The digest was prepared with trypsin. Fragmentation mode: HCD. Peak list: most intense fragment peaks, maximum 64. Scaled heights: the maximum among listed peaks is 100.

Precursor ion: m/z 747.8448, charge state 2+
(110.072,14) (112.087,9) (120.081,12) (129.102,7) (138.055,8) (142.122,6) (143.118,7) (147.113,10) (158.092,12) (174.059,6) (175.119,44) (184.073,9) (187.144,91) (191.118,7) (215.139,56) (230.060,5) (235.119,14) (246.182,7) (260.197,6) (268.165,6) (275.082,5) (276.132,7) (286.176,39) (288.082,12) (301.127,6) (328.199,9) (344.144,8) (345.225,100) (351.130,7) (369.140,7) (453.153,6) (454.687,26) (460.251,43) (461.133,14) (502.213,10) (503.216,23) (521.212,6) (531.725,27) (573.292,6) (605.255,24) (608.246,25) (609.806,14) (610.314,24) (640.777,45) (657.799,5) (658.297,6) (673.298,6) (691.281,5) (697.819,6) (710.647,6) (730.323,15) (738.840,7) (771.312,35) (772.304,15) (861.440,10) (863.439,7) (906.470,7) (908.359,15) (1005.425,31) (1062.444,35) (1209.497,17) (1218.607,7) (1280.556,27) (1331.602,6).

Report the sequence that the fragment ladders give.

Precursor (2+) at m/z 747.8448: neutral mass 1493.675 Da.

y ions read from the C-terminal end; the starting point is water plus a proton (19.018):
y1 175.119: +156.101 = R
y 521.212: +346.093 = tentatively C(+57.02) + W, order unknown
y 608.246: +87.034 = S
y 771.312: +163.066 = Y
y 908.359: +137.047 = H
y 1005.425: +97.066 = P
y 1062.444: +57.019 = G
y 1209.497: +147.053 = F
From the final y ion to the whole peptide (MH+): 285.19 = a gap, not read here

b fragments, read from the N-terminus, starting with one proton (1.007):
b2 215.139: +214.132 = tentatively L/I + T, order unknown
b3 286.176: +71.037 = A

From these steps alone: [214.132]AFGPHYS[346.093]R.

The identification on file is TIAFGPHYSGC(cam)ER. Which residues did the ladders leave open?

214.132 Da is TI, whose residues add up to 214.132.
346.093 Da is GC(cam)E, whose residues add up to 346.095.
The peptide's calculated mass is 1493.672 Da.

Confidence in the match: almost certain, 99%
Peak identities:
ion	m/z
immonium H	110.07
immonium R-NH3	112.09
immonium F	120.08
y1-NH3	158.09
y1	175.12
a2	187.14
b2	215.14
internal PH	235.12
b3-H2O	268.17
internal AFG	276.13
b3	286.18
internal HY	301.13
y7^2+	454.69
y8^2+	503.22
y4	521.21
y9^2+	531.73
y10^2+	605.26
y5	608.25
y11^2+	640.78
precursor-H2O^2+	738.84
y6	771.31
y7	908.36
y8	1005.43
y9	1062.44
y10	1209.50
y11	1280.56